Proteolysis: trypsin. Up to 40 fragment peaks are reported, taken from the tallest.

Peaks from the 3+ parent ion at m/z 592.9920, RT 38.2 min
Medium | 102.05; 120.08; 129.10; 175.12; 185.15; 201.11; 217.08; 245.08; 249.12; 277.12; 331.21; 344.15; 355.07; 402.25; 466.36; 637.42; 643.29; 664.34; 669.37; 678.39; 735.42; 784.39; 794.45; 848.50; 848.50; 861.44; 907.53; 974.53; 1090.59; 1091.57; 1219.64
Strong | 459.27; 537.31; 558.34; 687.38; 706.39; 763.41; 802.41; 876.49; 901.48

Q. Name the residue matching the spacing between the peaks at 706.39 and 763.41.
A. That is a gap of 57.02, so it matches glycine (G) (residue mass 57.02).

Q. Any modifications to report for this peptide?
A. No.

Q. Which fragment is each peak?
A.
ion	m/z
imm. E	102.05
y1	175.12
int DE-CO	217.08
int DE	245.08
y3	331.21
int VDE	344.15
y4	402.25
y5	459.27
y6	558.34
y7-H2O	669.37
a7	678.39
y7	687.38
b7	706.39
a8	735.42
b8	763.41
y8-H2O	784.39
y8	802.41
a9	848.50
b9	876.49
y9	901.48
b11	1090.59
b12	1219.64

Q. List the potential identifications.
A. VLGHEGIGIVDEVGAGVR (confidence 99%)

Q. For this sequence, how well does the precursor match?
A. The mass error is +0.7 ppm, as the calculated m/z is 592.9916.

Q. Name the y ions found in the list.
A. y1, y3, y4, y5, y6, y7, y8 and y9.